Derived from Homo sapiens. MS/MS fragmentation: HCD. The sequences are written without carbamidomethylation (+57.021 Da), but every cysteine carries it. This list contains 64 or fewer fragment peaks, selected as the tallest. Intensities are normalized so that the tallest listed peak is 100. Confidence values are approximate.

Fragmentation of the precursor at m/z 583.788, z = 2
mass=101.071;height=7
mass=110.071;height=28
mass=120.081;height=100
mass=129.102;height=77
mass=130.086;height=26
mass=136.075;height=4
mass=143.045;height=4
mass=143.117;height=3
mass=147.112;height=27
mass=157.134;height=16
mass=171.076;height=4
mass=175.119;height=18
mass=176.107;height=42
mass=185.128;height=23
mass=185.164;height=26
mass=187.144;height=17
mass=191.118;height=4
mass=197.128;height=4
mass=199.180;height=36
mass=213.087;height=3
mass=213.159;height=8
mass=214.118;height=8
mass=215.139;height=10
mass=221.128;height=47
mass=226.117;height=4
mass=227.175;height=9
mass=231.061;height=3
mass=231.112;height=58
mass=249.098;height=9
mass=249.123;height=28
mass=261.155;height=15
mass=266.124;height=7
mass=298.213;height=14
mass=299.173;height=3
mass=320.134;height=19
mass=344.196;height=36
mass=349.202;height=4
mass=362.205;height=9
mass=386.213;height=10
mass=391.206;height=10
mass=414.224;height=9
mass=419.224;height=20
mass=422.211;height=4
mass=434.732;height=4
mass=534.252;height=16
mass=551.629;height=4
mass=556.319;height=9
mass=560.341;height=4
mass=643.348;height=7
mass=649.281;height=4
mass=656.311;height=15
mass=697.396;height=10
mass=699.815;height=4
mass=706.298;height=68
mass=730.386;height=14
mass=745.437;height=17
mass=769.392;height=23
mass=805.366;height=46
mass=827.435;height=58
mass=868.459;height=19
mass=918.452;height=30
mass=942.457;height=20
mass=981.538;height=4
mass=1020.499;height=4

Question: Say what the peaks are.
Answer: 147.112 y1 +K; 261.155 y2 +N; 419.224 y4 +GT; 534.252 y5 +D; 649.281 y6 +D; 706.298 y7 +G; 918.452 y9 +LV; 249.123 b2 +FT; 362.205 b3 +L; 805.366 b8; 129.102 y1-H2O; 130.086 y1-NH3; 231.112 b2-H2O; 344.196 b3-H2O; 221.128 a2; 185.164 int(LV-CO); 187.144 int(TL-CO); 197.128 int(TL-H2O); 213.159 int(LV); 215.139 int(TL); 231.061 int(DD); 120.081 imm F

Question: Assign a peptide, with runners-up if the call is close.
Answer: FTLVGDDGTNK
Confidence: secure
Runners-up: none close

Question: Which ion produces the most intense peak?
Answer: The peak at m/z 120.081 is the ion imm F, which here means the immonium ion of phenylalanine.

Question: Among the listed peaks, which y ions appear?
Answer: y1, y2, y4, y5, y6, y7 and y9.